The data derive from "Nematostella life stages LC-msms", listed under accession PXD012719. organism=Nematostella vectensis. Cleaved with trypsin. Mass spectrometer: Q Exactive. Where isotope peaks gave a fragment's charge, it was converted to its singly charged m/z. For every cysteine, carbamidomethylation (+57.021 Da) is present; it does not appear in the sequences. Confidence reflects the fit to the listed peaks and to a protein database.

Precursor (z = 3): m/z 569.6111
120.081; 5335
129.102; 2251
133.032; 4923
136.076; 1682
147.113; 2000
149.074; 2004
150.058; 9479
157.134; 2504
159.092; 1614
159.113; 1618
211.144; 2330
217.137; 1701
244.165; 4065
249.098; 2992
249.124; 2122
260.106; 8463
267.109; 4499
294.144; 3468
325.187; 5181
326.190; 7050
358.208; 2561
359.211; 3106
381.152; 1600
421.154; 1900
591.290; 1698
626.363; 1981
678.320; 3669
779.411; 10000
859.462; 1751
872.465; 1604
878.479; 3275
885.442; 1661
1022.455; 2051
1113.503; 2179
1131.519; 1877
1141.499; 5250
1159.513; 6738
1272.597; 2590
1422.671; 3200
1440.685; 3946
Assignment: EHNTSPEINHIVSVM - 99%
Elemental formula: C72H115N21O25S; Calculated mass: 1705.8094 Da; Mass error: +1.2 ppm; Intensity explained: 33%; Bond coverage: 7 of 14; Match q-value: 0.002; Source protein: cathepsin X (NEMVEDRAFT_v1g117697, A7SGN5); Organism: Nematostella vectensis; Termini: one end was not made by the enzyme
Ions assigned:
120.081; 5335 [?]
129.102; 2251 [?]
133.032; 4923 [?]
136.076; 1682 [?]
147.113; 2000 [?]
149.074; 2004 [?]
150.058; 9479 [y(1)]
157.134; 2504 [?]
159.092; 1614 [?]
159.113; 1618 [?]
211.144; 2330 [?]
217.137; 1701 [?]
244.165; 4065 [?]
249.098; 2992 [b(2)-H2O]
249.124; 2122 [y(2)]
260.106; 8463 [?]
267.109; 4499 [b(2)]
294.144; 3468 [?]
325.187; 5181 [?]
326.190; 7050 [?]
358.208; 2561 [?]
359.211; 3106 [?]
381.152; 1600 [b(3)]
421.154; 1900 [?]
591.290; 1698 [internal-PEINH]
626.363; 1981 [?]
678.320; 3669 [?]
779.411; 10000 [?]
859.462; 1751 [?]
872.465; 1604 [?]
878.479; 3275 [?]
885.442; 1661 [?]
1022.455; 2051 [b(9)]
1113.503; 2179 [?]
1131.519; 1877 [a(10)]
1141.499; 5250 [b(10)-H2O]
1159.513; 6738 [b(10)]
1272.597; 2590 [b(11)]
1422.671; 3200 [?]
1440.685; 3946 [b(13)-H2O]